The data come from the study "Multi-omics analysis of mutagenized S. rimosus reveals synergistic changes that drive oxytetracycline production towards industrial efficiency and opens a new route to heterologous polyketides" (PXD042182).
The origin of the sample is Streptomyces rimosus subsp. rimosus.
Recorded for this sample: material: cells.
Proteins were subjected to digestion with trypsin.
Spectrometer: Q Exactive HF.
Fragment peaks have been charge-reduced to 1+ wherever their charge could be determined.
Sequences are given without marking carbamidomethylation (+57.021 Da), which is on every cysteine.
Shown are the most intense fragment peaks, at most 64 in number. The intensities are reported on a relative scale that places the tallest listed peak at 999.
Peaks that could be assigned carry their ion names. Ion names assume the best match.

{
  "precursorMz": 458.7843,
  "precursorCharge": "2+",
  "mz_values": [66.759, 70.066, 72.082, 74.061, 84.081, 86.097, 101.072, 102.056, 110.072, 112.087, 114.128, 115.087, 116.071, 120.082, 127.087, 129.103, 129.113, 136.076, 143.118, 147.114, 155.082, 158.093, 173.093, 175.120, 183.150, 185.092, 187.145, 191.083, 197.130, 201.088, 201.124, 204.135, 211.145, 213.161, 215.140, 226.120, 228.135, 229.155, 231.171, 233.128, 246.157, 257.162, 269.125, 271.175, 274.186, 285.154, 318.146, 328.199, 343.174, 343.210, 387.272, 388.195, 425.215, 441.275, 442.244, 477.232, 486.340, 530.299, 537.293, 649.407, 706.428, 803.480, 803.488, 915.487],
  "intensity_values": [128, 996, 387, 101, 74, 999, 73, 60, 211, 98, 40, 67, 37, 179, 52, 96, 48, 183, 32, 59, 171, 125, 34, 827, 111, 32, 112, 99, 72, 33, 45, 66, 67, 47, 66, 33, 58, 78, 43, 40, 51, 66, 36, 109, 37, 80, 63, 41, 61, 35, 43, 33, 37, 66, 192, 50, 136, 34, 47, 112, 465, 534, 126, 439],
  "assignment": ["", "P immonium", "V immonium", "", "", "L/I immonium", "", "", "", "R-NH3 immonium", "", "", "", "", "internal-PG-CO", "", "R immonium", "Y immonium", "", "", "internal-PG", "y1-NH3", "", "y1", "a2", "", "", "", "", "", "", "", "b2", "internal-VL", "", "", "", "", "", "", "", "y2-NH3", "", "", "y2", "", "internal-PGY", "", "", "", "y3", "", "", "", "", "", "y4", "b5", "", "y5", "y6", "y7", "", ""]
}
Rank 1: LPGYVLVR [0.99]
PTMs: none
Calculated monoisotopic mass: 915.5542 Da
Error: -0.2 ppm
Matched intensity: 62%
Bonds covered: 7 of 7
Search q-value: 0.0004
Observed mass: 915.554 Da
Residues whose order the peaks leave open: none